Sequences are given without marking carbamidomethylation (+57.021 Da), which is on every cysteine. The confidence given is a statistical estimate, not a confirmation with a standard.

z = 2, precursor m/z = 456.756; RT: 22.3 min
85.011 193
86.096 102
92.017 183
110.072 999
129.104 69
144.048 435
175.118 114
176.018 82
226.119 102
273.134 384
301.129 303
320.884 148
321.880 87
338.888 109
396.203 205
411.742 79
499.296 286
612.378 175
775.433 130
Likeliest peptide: HYLPQVR
How sure: 99%
Mods: none
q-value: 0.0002
From protein: Immunity protein (SP_1988, A0A0H2URR8)
Protein positions: 466-472
Precursor neutral mass: 911.497 Da
Order not shown by the fragments: P4-V6
Peak identities:
110.072	imm H
273.134	a2
301.129	b2
499.296	y4
396.203	b3-H2O
612.378	y5
775.433	y6
175.118	y1
86.096	imm L/I
226.119	internal PQ

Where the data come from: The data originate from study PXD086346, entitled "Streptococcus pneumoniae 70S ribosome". Biological source: Streptococcus pneumoniae TIGR4. Conditions of this sample: strain: TIGR4; material: purified 70S ribosome; genotype: wild type; extract: in-gel trypsin digest, three gel slices. Protein digestion was performed with trypsin. Measurements were performed with Q Exactive HF as the instrument.